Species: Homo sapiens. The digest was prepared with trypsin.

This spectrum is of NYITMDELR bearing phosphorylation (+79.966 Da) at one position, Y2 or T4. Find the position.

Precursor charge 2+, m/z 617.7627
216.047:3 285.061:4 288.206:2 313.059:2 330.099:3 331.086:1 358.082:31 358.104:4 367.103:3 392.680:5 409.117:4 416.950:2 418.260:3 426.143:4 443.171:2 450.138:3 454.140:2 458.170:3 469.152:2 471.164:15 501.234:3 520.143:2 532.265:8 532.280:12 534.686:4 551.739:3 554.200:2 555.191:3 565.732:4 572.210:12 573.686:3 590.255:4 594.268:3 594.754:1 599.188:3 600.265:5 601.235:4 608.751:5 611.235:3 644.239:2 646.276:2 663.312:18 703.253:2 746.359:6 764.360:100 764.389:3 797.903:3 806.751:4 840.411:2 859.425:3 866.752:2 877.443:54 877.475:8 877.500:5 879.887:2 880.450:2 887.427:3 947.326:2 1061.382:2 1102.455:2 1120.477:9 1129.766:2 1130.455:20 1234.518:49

Site assignment: Y2 (NY[Phospho]ITMDELR). ion(s): b2 at 358.082, y6 at 764.360 and y7 at 877.443 | fits: Y2 | does not fit: T4.

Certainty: secure, 99%
Explained peaks: y2 288.206; b2 358.082; a3 443.171; b3-NH3 454.140; internal-Y[Phospho]IT 458.170; b3 471.164; y4 532.280; y8-H2O++ 551.739; b4-H2O 554.200; b4-NH3 555.191; b4 572.210; precursor-H2O++ 608.751; y5-NH3 646.276; y5 663.312; b5 703.253; y6-H2O 746.359; y6 764.360; y7-H2O 859.425; y7 877.443; b7 947.326; y8-H2O 1102.455; y8 1120.477; precursor 1234.518